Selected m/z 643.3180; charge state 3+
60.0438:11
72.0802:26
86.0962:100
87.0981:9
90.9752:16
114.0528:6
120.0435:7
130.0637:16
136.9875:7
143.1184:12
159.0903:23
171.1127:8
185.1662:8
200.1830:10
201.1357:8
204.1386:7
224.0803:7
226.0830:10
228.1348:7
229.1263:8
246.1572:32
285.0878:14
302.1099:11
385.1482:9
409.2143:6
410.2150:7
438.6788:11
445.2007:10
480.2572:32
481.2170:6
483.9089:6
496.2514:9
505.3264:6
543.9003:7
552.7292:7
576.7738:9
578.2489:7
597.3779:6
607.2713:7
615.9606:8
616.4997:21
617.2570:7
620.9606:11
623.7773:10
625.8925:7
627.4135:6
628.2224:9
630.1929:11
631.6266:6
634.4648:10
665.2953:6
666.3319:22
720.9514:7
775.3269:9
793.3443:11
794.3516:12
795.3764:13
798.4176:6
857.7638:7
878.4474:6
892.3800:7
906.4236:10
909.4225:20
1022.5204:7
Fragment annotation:
- y2 +AR, 246.1572
- y3 +Y, 409.2143
- y4 +A, 480.2572
- y5 +W, 666.3319
- y6 +E, 795.3764
- y7 +N, 909.4225
- y8 +L, 1022.5204
- b2 +WD, 302.1099
- b5 +YIS, 665.2953
- b7 +AG, 793.3443
- b8 +L, 906.4236
- y2-NH3, 229.1263
- y7-NH3, 892.3800
- b7-H2O, 775.3269
- GL-CO internal, 143.1184
- GL internal, 171.1127
- LN internal, 228.1348
- S immonium, 60.0438
- L/I immonium, 86.0962
- W immonium, 159.0903
- L/I immonium isotope, 87.0981
Leading candidate: WDYISAGLLNEWAYAR
Match confidence: 99%
Modifications: none | Formula: C91H126N22O25 | Bonds covered: 10 of 15 | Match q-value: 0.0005 | From protein: NADH dehydrogenase, subunit CD (Ubiquinone) (nuoCD, I3R386) | Taxon: Haloferax mediterranei | Neutral mass: 1926.932 Da | Residues the ladder does not order: W1-D2, Y3-S5, A6-G7, A15-R16

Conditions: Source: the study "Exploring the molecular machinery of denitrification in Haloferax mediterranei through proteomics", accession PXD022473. The origin of the sample is Haloferax mediterranei ATCC 33500. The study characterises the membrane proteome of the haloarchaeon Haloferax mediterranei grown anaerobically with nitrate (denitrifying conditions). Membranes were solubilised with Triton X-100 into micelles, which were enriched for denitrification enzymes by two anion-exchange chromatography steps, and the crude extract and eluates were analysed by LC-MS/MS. Sample conditions: strain: R-4 (ATCC 33500); material: membrane fraction (detergent micelles); genotype: wild type; treatment: anaerobic with 50 mM nitrate (denitrifying); time: 6 days anaerobic incubation; medium: 20% salt water with 0.5% yeast extract; extract: Triton X-100 solubilised membrane proteins; method: reversed-phase peptide LC, positive ESI QTOF, Auto MS/MS. Proteins were cut into peptides with trypsin. How were the ions fragmented? By CID.